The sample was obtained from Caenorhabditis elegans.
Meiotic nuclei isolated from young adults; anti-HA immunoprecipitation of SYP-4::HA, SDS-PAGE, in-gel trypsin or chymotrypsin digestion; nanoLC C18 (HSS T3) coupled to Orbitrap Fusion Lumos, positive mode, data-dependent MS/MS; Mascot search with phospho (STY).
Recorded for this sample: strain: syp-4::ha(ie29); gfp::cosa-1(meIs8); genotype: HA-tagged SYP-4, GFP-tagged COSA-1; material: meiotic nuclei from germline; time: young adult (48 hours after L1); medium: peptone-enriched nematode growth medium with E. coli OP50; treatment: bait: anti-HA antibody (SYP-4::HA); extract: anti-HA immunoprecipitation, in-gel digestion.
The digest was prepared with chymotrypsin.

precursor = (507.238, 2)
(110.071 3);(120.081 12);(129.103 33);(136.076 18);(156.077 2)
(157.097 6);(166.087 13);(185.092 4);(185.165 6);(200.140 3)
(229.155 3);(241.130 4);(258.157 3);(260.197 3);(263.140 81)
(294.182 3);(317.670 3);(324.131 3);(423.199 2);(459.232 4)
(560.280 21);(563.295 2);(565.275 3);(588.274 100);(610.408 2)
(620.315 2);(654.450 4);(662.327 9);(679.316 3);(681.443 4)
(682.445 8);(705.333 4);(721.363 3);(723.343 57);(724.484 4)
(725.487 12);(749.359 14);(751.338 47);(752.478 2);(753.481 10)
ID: TRSGGEYPF [very high, 98%]
Modifications: none
Formula: C45H64N12O15
Monoisotopic mass: 1012.4614 Da
Cleavages seen: 5 of 8
Source protein: C-type lectin domain-containing protein (clec-123, Q9TYL0)
Taxon: Caenorhabditis elegans
Precursor neutral mass: 1012.461 Da
Residues the ladder does not order: T1-R2, S3-G5
Interpreted peaks: 166.087 y1; 263.140 y2; 258.157 b2; 459.232 b5; 588.274 b6; 751.338 b7; 241.130 b2-NH3; 560.280 a6; 723.343 a7; 120.081 imm F; 136.076 imm Y